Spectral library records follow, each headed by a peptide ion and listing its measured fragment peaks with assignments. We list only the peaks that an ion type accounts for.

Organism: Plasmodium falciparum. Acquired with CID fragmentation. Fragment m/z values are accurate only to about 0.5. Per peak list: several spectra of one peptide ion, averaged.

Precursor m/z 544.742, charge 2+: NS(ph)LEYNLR
282.1 / 7 [b2],
402.2 / 31 [y3],
565.3 / 98 [y4],
676.3 / 3 [y5-H2O],
694.3 / 100 [y5],
695.4 / 34 [y5 13C],
807.4 / 18 [y6],
808.6 / 4 [y6 13C]
Estimated confidence: 0.99